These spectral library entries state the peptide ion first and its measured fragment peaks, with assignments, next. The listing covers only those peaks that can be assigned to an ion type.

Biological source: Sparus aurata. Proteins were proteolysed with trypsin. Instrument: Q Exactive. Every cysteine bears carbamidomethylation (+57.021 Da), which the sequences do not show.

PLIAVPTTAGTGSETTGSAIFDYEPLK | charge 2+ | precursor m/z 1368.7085
211.143	50	b2
268.164	5	internal AVP
296.232	2	a3
298.210	3	internal LIA
324.226	47	b3
357.247	19	y3
367.268	15	a4
381.247	16	internal IAVP
395.263	100	b4
466.336	15	a5
468.279	3	y4-H2O
486.290	3	y4
494.331	31	b5
591.385	3	b6
649.352	9	y5
764.376	5	y6
911.444	9	y7
1024.527	5	y8
1095.570	3	y9
1113.023	3	y22-H2O++
1113.531	5	y22-H2O++ iso1
1122.033	9	y22++
1239.617	8	y11
1340.665	5	y12
1441.713	6	y13
1570.742	4	y14
1657.778	3	y15
1714.801	9	y16
1815.848	4	y17
1872.865	13	y18
1943.914	7	y19
2044.951	4	y20
2225.059	6	y22-H2O
2243.059	63	y22
2342.116	3	y23
Estimated confidence: confident

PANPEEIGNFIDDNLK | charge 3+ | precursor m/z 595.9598
129.102	67	y1-H2O
130.086	40	y1-NH3
141.102	18	a2
147.112	66	y1
169.097	28	b2
260.196	28	y2
283.139	66	b3
345.103	22	internal DDN
356.144	32	internal PEE
374.239	17	y3
489.266	21	y4
509.235	23	b5
604.292	100	y5
621.250	16	b6-NH3
638.276	77	b6
717.375	71	y6
864.444	24	y7
1018.478	18	y9-NH3
1035.511	23	y9
Estimated confidence: confident